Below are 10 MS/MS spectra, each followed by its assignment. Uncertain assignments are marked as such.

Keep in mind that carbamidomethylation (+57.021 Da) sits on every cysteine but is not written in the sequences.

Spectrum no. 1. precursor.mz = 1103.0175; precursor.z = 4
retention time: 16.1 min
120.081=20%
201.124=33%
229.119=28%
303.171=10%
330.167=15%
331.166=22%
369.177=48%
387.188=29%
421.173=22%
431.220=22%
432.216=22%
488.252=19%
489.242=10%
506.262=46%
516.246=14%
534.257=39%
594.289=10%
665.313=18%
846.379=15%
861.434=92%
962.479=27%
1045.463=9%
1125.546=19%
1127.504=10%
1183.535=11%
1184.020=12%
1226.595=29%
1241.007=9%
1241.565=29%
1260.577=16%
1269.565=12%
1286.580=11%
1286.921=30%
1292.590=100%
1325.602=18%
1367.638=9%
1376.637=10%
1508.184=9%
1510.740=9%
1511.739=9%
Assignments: 665.313 y(6); 861.434 y(8); 431.220 y(8)(2+); 962.479 y(9); 1125.546 y(10); 1226.595 y(11); 1510.740 y(14); 229.119 b(2); 330.167 b(3); 387.188 b(4); 534.257 b(5); 369.177 b(4)-H2O; 516.246 b(5)-H2O; 1127.504 b(20)-H2O(2+); 201.124 a(2); 506.262 a(5); 594.289 internal PGPLND; 120.081 immonium F; 1511.739 y(14) 13C
Candidates: {"DLTGFPGPLNDQDNEDCINRHNVYINGITYTPVSSTNEK picked at isotope +1": "55%", "DLTGFPGPLNDQDNEDCINRHNVYIN(deam)GITYTPVSSTNEK": "10%", "DLTGFPGPLNDQDNEDCINRHN(deam)VYINGITYTPVSSTNEK": "5%", "DLTGFPGPLNDQDN(deam)EDCINRHNVYINGITYTPVSSTNEK": "5%", "another sequence or form": "25%"}

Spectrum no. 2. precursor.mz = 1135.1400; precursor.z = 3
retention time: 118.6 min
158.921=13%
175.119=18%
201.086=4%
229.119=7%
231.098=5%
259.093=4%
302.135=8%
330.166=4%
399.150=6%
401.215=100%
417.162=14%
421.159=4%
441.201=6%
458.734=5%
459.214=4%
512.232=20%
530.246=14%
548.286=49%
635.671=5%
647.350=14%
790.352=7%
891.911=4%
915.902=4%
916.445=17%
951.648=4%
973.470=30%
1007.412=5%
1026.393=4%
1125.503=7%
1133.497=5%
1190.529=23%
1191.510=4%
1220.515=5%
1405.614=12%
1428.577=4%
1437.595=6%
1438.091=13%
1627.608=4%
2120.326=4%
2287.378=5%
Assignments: 175.119 y(1); 401.215 y(3); 548.286 y(4); 647.350 y(5); 916.445 y(8); 458.734 y(8)(2+); 973.470 y(9); 1133.497 y(10); 1190.529 y(11); 1405.614 y(14); 1437.595 y(27)(2+); 229.119 b(2); 330.166 b(3); 459.214 b(4); 530.246 b(5); 790.352 b(7); 1007.412 b(9); 1191.510 b(11); 915.902 y(18)-NH3(2+); 1428.577 y(27)-H2O(2+); 441.201 b(4)-H2O; 512.232 b(5)-H2O; 201.086 internal EA; 231.098 internal TE; 302.135 internal TEA; 417.162 internal DTEA; 1438.091 y(27)(2+) 13C
Candidates: {"LDTEAPYCGPSSYN(deam)QGQESGAGCGPGDVFPER": "45%", "LDTEAPYCGPSSYNQ(deam)GQESGAGCGPGDVFPER": "25%", "LDTEAPYCGPSSYNQGQ(deam)ESGAGCGPGDVFPER": "25%"}
Too few site-determining ions to place the modification firmly.
Protein: Keratinocyte proline-rich protein (KPRP, Q5T749)

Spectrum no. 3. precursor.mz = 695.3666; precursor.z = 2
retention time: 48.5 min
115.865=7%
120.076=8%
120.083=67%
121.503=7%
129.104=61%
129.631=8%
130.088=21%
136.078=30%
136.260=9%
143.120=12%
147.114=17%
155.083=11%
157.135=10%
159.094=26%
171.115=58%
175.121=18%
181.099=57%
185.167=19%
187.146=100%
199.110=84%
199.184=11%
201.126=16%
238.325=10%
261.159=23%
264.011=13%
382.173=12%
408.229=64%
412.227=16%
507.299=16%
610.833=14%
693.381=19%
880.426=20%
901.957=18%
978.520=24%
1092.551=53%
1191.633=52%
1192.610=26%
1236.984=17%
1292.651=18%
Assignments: 147.114 y(1); 261.159 y(2); 408.229 y(3); 507.299 y(4); 693.381 y(5); 978.520 y(8); 1191.633 y(10); 199.110 b(2); 412.227 b(4); 129.104 y(1)-H2O; 130.088 y(1)-NH3; 181.099 b(2)-H2O; 171.115 a(2); 201.126 internal TV; 120.083 immonium F; 159.094 immonium W
Candidates: {"PTVNGEVWVFNK": "99%"}
Formula: C65H96N16O18 | Theoretical neutral mass: 1388.7089 Da | Cleavages seen: 7 of 11 | Protein: Regulatory-associated protein of mTOR (RPTOR, Q8N122)

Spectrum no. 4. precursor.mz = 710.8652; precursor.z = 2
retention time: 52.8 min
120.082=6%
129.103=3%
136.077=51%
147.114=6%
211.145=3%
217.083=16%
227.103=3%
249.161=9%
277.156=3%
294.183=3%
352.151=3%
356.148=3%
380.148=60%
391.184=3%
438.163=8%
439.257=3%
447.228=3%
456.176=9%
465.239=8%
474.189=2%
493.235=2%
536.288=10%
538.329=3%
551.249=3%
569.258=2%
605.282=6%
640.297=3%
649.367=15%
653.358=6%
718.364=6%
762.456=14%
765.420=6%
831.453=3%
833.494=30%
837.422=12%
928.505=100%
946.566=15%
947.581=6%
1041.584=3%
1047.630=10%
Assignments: 147.114 y(1); 294.183 y(2); 536.288 y(4); 649.367 y(5); 762.456 y(6); 833.494 y(7); 946.566 y(8); 1047.630 y(9); 474.189 b(4); 129.103 y(1)-H2O; 277.156 y(2)-NH3; 456.176 b(4)-H2O; 569.258 b(5)-H2O; 640.297 b(6)-H2O; 217.083 a(2); 120.082 immonium F
Candidates: {"EDQTLALLNQFK picked at isotope +1": "90%"}
Formula: C63H102N16O21 | Theoretical neutral mass: 1418.7405 Da | Cleavages seen: 8 of 11 | Protein: Spliceosome-associated protein CWC27 homolog (CWC27, Q6UX04)
Likely co-fragmented peptide: TDYIPLLDVDEK (2+), giving 380.148 b(3); 391.184 y(3); 493.235 b(4); 605.282 y(5); 718.364 y(6); 831.453 y(7); 928.505 y(8); 1041.584 y(9)

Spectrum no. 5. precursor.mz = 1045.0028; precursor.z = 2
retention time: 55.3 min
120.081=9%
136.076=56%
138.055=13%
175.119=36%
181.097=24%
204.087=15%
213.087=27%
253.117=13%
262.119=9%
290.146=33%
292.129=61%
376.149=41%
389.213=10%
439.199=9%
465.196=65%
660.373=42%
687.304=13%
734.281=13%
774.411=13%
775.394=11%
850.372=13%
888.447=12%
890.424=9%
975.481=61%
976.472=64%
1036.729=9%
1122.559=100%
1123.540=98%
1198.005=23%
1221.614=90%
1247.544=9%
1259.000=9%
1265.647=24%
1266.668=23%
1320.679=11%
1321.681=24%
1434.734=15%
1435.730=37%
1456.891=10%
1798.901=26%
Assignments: 175.119 y(1); 290.146 y(2); 389.213 y(3); 660.373 y(6); 774.411 y(7); 888.447 y(8); 975.481 y(9); 1122.559 y(10); 1221.614 y(11); 1320.679 y(12); 1434.734 y(13); 292.129 b(2); 439.199 b(3); 890.424 y(16)-H2O(2+); 850.372 b(7)-H2O; 120.081 immonium F; 136.076 immonium Y
Candidates: {"YQFN(deam)TNVVFSNNGTLVDR": "65%", "YQFNTN(deam)VVFSNNGTLVDR": "35%"}
Too few site-determining ions to place the modification firmly.
Protein: Biotinidase (BTD, P43251)

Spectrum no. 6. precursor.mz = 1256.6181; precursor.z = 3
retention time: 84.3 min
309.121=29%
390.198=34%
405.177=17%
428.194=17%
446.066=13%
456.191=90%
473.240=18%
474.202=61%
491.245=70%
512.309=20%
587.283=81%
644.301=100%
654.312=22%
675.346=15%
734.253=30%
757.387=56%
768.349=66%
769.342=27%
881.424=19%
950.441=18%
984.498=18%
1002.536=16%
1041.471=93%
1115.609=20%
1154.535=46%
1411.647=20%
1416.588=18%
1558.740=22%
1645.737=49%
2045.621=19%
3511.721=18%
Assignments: 390.198 y(3); 491.245 y(4); 654.312 y(5); 768.349 y(6); 881.424 y(7); 1041.471 y(8); 1154.535 y(9); 1411.647 y(11); 1558.740 y(12); 1645.737 y(13); 1002.536 b(10); 1115.609 b(11); 473.240 y(4)-H2O; 474.202 b(5)-NH3; 587.283 b(6)-NH3; 644.301 b(7)-NH3; 757.387 b(8)-NH3; 984.498 b(10)-H2O; 405.177 internal FEQ
Candidates: {"QGASFLGILDIAGFEIFEVNSFEQLCINYTNEK picked at isotope +1": "85%", "QGASFIGILDIAGFEIFDLNSFEQLCINYTNEK picked at isotope +1": "5%"}
Formula: C171H256N40O54S | Theoretical neutral mass: 3765.8236 Da | Cleavages seen: 12 of 32 | Protein: Myosin-11 (MYH11, P35749)

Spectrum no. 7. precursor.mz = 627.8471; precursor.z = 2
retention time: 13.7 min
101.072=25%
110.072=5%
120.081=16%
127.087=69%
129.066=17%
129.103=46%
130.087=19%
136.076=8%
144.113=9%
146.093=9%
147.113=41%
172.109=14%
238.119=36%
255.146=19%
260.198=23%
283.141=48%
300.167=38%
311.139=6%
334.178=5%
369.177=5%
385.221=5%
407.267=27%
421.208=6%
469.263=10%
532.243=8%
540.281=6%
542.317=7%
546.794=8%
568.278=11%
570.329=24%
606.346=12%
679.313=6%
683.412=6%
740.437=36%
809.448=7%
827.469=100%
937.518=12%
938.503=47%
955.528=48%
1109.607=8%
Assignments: 147.113 y(1); 260.198 y(2); 407.267 y(3); 570.329 y(4); 683.412 y(5); 740.437 y(6); 827.469 y(7); 955.528 y(8); 542.317 y(9)(2+); 300.167 b(3); 129.103 y(1)-H2O; 130.087 y(1)-NH3; 937.518 y(8)-H2O; 938.503 y(8)-NH3; 469.263 y(8)-H2O(2+); 283.141 b(3)-NH3; 334.178 b(7)-H2O(2+); 311.139 internal YF; 421.208 internal SGLY; 101.072 immonium Q; 120.081 immonium F; 136.076 immonium Y
Candidates: {"(carb)-GAKQSGLYFIK": "98%"}
Formula: C58H91N15O16 | Theoretical neutral mass: 1253.6768 Da | Cleavages seen: 9 of 10 | Protein: Fibrinogen gamma chain (FGG, P02679)

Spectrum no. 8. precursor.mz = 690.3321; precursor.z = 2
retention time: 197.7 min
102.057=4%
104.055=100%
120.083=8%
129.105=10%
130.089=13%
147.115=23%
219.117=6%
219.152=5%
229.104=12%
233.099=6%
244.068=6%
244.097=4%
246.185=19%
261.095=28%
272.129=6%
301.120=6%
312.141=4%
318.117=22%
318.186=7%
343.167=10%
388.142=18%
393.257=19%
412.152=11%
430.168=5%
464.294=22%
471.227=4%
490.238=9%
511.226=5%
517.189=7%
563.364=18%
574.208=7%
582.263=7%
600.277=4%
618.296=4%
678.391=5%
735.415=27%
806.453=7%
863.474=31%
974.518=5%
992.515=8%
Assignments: 147.115 y(1); 246.185 y(2); 393.257 y(3); 464.294 y(4); 563.364 y(5); 678.391 y(6); 735.415 y(7); 806.453 y(8); 863.474 y(9); 992.515 y(10); 129.105 y(1)-H2O; 130.089 y(1)-NH3; 974.518 y(10)-H2O; 244.097 internal AGD; 272.129 internal GDV; 301.120 internal GAGD; 318.186 internal VAF; 343.167 internal AGDV; 102.057 immonium E; 120.083 immonium F
Candidates: {"(carb)-CLAEGAGDVAFVK": "99%"}
Formula: C59H94N16O20S | Theoretical neutral mass: 1378.6551 Da | Cleavages seen: 10 of 12 | Protein: Melanotransferrin (MELTF, P08582)

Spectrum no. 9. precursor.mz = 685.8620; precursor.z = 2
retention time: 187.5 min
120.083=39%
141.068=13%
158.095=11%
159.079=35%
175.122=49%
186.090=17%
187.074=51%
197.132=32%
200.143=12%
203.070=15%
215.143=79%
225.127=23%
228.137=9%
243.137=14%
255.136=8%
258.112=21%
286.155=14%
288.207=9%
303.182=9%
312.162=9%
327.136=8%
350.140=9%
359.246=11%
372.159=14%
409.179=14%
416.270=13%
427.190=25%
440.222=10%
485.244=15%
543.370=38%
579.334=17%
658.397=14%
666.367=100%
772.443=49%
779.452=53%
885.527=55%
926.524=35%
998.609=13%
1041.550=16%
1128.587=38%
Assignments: 175.122 y(1); 288.207 y(2); 359.246 y(3); 543.370 y(5); 658.397 y(6); 772.443 y(7); 885.527 y(8); 998.609 y(9); 187.074 b(2); 258.112 b(3); 372.159 b(4); 485.244 b(5); 158.095 y(1)-NH3; 159.079 a(2)
Candidates: {"DAANLLNDALAIR picked at isotope +1": "90%"}
Formula: C58H100N18O20 | Theoretical neutral mass: 1368.7361 Da | Cleavages seen: 10 of 12 | Protein: Kinesin light chain 1 (KLC1, Q07866)

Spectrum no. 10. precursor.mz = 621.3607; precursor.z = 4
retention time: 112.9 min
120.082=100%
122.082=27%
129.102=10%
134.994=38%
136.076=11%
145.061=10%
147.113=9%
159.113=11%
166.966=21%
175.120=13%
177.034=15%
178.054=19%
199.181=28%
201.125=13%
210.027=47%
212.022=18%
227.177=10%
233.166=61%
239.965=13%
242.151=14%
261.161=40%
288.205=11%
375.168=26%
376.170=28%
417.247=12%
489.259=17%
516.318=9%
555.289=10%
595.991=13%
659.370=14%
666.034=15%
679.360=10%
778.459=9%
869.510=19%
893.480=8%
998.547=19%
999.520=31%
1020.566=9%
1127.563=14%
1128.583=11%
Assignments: 175.120 y(1); 778.459 y(6); 1020.566 y(8); 659.370 y(11)(2+); 893.480 y(15)(2+); 595.991 y(15)(3+); 998.547 y(17)(2+); 666.034 y(17)(3+); 261.161 b(2); 233.166 a(2); 679.360 internal PLHSLM; 120.082 immonium F
Candidates: {"FLIIPLHSLMPTVNQTQVFKR": "90%"}
Formula: C116H188N30O28S | Theoretical neutral mass: 2481.3930 Da | Cleavages seen: 7 of 20 | Protein: ATP-dependent DNA/RNA helicase DHX36 (DHX36, Q9H2U1)

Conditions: Sample from Homo sapiens. Protease for the digest: trypsin. The fragmentation method was HCD.